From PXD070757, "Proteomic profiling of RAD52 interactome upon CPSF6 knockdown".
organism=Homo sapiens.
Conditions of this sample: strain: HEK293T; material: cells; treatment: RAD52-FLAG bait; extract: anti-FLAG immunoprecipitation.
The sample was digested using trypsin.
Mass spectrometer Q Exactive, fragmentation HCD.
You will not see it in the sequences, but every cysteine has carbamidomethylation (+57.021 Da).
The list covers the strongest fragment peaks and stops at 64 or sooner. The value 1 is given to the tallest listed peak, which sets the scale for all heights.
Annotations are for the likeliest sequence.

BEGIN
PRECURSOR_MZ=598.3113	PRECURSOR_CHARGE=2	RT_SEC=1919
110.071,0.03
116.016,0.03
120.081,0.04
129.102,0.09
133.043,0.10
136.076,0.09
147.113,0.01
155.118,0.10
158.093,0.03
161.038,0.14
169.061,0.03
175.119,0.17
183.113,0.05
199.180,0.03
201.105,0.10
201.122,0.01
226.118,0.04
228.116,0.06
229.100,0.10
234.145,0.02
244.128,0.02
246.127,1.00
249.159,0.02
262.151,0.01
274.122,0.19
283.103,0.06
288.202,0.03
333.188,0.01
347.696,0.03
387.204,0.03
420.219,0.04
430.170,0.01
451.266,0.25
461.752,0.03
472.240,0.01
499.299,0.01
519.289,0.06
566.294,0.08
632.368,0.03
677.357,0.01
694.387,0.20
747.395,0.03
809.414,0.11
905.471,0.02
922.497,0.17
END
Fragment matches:
175.119,y1 +R
288.202,y2 +L
451.266,y3 +Y
566.294,y4 +D
694.387,y5 +K
347.696,y5^2
809.414,y6 +D
922.497,y7 +L
461.752,y7^2
274.122,b2 +CI
387.204,b3 +L
158.093,y1-17
677.357,y5-17
905.471,y7-17
133.043,a1
246.127,a2
244.128,internal-DK
472.240,internal-LDKD
136.076,immonium Y
Sequences that fit:
1. CILDKDYLR - very high, 99%
Theoretical neutral mass: 1194.6067 Da
Backbone bonds with an ion: 7 of 8
Protein match: DNA repair protein RAD52 homolog (RAD52, P43351)
Residues: 165-173
Neutral mass: 1194.608 Da
Residues whose order the peaks leave open: C1-I2